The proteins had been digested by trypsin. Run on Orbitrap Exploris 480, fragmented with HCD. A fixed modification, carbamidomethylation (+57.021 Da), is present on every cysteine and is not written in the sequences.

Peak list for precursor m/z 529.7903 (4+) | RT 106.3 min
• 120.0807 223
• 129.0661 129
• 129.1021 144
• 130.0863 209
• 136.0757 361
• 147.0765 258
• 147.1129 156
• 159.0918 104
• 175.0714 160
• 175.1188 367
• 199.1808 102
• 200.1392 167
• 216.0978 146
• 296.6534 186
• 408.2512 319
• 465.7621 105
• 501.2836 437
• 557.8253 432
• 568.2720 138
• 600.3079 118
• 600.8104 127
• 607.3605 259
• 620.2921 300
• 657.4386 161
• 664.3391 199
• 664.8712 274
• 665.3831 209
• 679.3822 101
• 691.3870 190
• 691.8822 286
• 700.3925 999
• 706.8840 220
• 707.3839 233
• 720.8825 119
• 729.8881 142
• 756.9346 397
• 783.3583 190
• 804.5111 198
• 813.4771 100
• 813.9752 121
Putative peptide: SSTTNLIADVLADTINRRR (high)
Formula: C87H154N30O31; Calculated monoisotopic mass: 2115.1396 Da; Share of listed intensity explained: 53%; Residues whose order the peaks leave open: T3-N5, T14-R18
Fragment annotation: a2 at 147.0765, b2 at 175.0714, y1 at 175.1188, internal TN at 216.0978, y6++ at 408.2512, y7++ at 465.7621, y8++ at 501.2836, y9++ at 557.8253, y10++ at 607.3605, y11++ at 664.8712, y12-H2O++ at 691.3870, y12-NH3++ at 691.8822, y12++ at 700.3925, y13++ at 756.9346, y14++ at 813.4771, y14++ iso1 at 813.9752